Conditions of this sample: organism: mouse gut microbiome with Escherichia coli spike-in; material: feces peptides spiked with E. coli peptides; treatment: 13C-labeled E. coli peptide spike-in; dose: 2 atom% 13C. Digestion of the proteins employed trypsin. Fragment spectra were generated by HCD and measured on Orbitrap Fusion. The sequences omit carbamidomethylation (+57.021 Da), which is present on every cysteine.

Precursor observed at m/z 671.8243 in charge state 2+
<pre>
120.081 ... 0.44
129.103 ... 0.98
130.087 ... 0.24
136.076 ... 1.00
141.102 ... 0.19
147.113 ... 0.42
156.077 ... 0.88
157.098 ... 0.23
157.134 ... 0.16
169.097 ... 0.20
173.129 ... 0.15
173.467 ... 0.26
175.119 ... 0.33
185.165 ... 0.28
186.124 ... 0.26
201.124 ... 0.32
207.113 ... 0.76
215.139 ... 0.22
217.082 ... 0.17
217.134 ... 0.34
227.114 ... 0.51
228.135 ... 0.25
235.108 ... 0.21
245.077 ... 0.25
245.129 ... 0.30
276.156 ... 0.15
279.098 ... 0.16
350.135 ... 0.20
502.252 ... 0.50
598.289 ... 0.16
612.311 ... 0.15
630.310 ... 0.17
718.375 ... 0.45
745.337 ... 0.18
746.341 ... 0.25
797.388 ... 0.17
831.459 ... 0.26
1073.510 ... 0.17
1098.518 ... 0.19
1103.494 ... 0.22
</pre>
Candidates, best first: {"FPATENAANTVAH": "very high, 99%"}
Modified residues: none | Error: +2.0 ppm | Intensity explained: 25% | Cleavages seen: 6 of 12 | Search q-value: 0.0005 | Neutral mass: 1341.634 Da | Stretches of unproven order: A3-E5, N6-A7, A8-V11
What each peak is: immonium F = 120.081; y1 = 156.077; a2 = 217.134; y2 = 227.114; b2 = 245.129; y12^2 = 598.289; y6 = 612.311; y8 = 797.388; y11 = 1098.518